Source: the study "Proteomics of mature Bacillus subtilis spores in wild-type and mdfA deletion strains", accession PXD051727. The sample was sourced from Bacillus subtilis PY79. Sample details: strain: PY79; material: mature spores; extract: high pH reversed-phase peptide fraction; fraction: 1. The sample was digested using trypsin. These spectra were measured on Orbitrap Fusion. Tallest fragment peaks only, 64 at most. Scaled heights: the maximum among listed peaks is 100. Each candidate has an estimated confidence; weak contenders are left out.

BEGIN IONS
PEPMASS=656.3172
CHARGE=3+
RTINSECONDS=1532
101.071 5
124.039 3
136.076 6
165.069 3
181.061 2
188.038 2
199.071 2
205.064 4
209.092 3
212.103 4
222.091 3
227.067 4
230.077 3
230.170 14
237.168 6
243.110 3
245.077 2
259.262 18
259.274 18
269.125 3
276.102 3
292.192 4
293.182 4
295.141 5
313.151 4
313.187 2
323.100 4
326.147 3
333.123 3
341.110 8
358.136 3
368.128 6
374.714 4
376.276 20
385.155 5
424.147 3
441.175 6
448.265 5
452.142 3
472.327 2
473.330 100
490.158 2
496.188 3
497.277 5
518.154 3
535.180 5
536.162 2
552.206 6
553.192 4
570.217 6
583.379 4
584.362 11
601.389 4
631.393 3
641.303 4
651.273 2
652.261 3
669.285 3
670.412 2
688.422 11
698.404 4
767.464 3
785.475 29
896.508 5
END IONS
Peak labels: y1 +K[+229.1629] = 376.276; y2 +P = 473.330; y2(2+) = 237.168; y3 +Q = 601.389; y4 +S = 688.422; y5 +P = 785.475; b2 +ED = 245.077; y3-H2O = 583.379; y3-NH3 = 584.362; y4-H2O = 670.412; y5-H2O = 767.464; y6-NH3 = 896.508; y6-H2O(2+) = 448.265; b2-H2O = 227.067; b3-H2O = 341.110; b5-H2O = 570.217; b6-H2O = 669.285; internal GM[+15.9949] = 205.064; internal DN = 230.077; internal NQ = 243.110; internal M[+15.9949]Q = 276.102; internal QPS-H2O = 295.141; internal QPS = 313.151; internal GM[+15.9949]Q = 333.123; internal DNQ = 358.136; internal YGM[+15.9949] = 368.128; internal YGM[+15.9949]Q = 496.188; imm(Q) = 101.071; imm(Y) = 136.076; tag ion = 230.170
Match: EDNQTVYGM[+15.9949]QPSQPK[+229.1629]
Match confidence: 90%
PTMs: oxidation on M9 and a TMT 6/10/11-plex tag on K15
Theoretical neutral mass: 1965.9305 Da
Precursor mass error: -0.4 ppm
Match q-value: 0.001
From protein: Spore coat protein F-like protein YhcQ (yhcQ, P54601)
Location: 97-111
Taxon: Bacillus subtilis
Neutral mass: 1965.930 Da
Residues whose order the peaks leave open: E1-D2, N3-Q10